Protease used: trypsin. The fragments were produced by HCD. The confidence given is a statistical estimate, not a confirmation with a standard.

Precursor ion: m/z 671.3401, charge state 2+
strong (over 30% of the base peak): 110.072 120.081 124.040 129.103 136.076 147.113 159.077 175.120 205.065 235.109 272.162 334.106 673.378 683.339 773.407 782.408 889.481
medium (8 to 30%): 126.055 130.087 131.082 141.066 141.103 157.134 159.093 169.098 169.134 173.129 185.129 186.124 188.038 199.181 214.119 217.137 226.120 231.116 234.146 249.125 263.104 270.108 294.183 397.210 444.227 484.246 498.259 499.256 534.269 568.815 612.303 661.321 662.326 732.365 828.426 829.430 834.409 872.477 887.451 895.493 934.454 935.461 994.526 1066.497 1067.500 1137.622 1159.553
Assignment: GM[Oxidation]ELLVAQSYSK, 99%
Modified residues: oxidation on M2 | Molecular formula: C58H96N14O20S | Precursor mass error: +0.8 ppm | Share of listed intensity explained: 33% | Backbone bonds with an ion: 10 of 11 | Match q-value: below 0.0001
Explained peaks:
y1-H2O	129.103
immonium Y	136.076
y1	147.113
y6	683.339
b2	205.065
y7	782.408
b3	334.106
y8	895.493
y1-NH3	130.087
y3	397.210
y4	484.246
y2	234.146
b3-CH4SO	270.108
b2-CH4SO	141.066
y5	612.303
y10	1137.622